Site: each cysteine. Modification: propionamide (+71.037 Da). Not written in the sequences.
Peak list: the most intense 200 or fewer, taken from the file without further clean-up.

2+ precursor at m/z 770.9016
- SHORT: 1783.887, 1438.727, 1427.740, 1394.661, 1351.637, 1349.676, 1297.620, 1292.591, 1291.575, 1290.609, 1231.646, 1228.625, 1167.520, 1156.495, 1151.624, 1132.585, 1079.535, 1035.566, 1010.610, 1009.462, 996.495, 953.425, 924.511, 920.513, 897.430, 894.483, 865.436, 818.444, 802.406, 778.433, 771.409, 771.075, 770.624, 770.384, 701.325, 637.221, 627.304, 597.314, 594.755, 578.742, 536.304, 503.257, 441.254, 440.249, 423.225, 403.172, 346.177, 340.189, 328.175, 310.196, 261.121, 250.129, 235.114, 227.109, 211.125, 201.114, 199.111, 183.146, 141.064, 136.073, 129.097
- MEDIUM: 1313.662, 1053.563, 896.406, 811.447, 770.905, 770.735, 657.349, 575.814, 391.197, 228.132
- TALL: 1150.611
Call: INYPEITLTWYK (confidence 90%)
Mods: none
Monoisotopic mass: 1539.7973 Da
Precursor error: -5.6 ppm
Matched intensity: 58%
From protein: Titin (A0A8P4FY84)
Species: Dicentrarchus labrax
Measured neutral mass: 1539.789 Da
Stretches of unproven order: T7-L8, T9-W10, Y11-K12
Labelled peaks: b2 228.132; internal-PEI 340.189; b3 391.197; y9++ 575.814; y4 597.314; y10++ 657.349; parent++ 770.905; parent++ isotope 771.409; y6 811.447; y7 924.511; y8-H2O 1035.566; y8 1053.563; y9-H2O 1132.585; y9 1150.611; y9 isotope 1151.624; b10 1231.646; y10 1313.662; y11 1427.740

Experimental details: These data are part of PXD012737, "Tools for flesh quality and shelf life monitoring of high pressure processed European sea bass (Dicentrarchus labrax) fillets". organism=Dicentrarchus labrax. Sample conditions: run type: pooled QC. The proteins underwent trypsin digestion. Data were collected on TripleTOF 5600.